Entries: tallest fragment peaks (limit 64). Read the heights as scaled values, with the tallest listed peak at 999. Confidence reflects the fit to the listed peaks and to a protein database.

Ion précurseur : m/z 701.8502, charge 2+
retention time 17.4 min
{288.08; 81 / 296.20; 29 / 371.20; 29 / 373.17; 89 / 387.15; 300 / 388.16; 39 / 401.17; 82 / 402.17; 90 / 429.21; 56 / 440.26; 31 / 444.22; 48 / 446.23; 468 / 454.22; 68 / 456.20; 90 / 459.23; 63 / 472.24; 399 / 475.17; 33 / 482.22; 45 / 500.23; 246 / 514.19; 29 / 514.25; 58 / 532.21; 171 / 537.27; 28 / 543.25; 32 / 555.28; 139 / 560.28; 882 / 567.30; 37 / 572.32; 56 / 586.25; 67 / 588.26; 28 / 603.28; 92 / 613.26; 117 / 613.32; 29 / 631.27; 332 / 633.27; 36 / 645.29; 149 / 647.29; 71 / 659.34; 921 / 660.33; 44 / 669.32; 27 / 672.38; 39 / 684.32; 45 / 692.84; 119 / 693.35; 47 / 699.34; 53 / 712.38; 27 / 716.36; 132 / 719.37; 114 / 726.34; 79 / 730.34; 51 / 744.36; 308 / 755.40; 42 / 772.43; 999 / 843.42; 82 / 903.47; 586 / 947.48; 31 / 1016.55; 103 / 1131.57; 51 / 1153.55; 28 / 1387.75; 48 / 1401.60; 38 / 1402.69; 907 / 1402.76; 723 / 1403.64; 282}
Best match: VGDDLMLVNPSSR, high, 99%
Chemical formula: C58H99N17O21S; Calculated mass: 1401.6922 Da; Intensity explained: 70%; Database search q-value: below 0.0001; Measured neutral mass: 1401.686 Da
Interpreted peaks: 446.23 [y_4]; 560.28 [y_5]; 659.34 [y_6]; 772.43 [y_7]; 903.47 [y_8]; 1016.55 [y_9]; 1131.57 [y_10]; 387.15 [b_4]; 500.23 [b_5]; 631.27 [b_6]; 744.36 [b_7]; 843.42 [b_8]; 429.21 [y_4-NH3]; 543.25 [y_5-NH3]; 755.40 [y_7-NH3]; 482.22 [b_5-H2O]; 613.26 [b_6-H2O]; 726.34 [b_7-H2O]; 472.24 [a_5]; 603.28 [a_6]; 716.36 [a_7]; 692.84 [prec-H2O²⁺]; 1402.69 [prec]; 288.08 [GDD internal]

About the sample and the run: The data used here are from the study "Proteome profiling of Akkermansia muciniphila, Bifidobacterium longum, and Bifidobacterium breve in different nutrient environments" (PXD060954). The biological material was derived from Akkermansia muciniphila ATCC BAA-835. The sample: strain: ATCC BAA-835; treatment: monoculture; medium: BHI base medium; material: cell pellet; time: 24 h. The sample was digested using trypsin. The spectra were recorded on timsTOF Pro.